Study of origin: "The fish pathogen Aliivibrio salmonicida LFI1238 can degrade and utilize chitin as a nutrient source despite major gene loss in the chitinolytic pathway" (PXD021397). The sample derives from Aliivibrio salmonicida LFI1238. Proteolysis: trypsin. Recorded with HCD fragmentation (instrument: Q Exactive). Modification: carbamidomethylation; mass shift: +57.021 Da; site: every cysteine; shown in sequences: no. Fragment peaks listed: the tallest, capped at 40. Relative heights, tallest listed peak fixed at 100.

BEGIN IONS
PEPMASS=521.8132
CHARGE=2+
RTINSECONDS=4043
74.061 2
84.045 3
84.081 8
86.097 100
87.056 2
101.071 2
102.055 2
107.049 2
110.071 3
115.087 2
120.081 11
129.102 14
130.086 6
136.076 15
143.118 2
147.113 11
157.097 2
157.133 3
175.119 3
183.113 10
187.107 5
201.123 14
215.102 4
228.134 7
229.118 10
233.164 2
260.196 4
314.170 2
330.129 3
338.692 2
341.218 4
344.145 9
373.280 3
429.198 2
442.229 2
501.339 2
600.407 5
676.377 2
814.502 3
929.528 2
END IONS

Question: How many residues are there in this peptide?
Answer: Residues: 9.

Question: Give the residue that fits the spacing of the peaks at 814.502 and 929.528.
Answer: Observed difference: 115.026. Matching residue: aspartate (D). Residue mass: 115.027.

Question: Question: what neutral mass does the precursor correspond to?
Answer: Evaluating 2 × (m/z − 1.00728) gives 1041.612 Da.

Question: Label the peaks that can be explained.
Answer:
y1 +K 147.113
y2 +I 260.196
y3 +L 373.280
y4 +Q 501.339
y5 +V 600.407
y7 +DV 814.502
y8 +D 929.528
b2 +LD 229.118
b3 +D 344.145
y1-H2O 129.102
y1-NH3 130.086
a2 201.123
int(DV-CO) 187.107
int(DV) 215.102
int(VQ) 228.134
int(DVV) 314.170
int(DDV) 330.129
int(VQL) 341.218
int(DDVV) 429.198
int(DVVQ) 442.229
Imm-Q-NH3 84.045
Imm-K-NH3 84.081
Imm-L/I 86.097
Imm-Q 101.071

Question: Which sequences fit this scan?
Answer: LDDVVQLIK - 99%

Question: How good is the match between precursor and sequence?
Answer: m/z calculated: 521.8108. Resulting error: +4.6 ppm.

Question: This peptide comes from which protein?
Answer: Tail-specific protease (prc, B6ELC6), residues 305 to 313.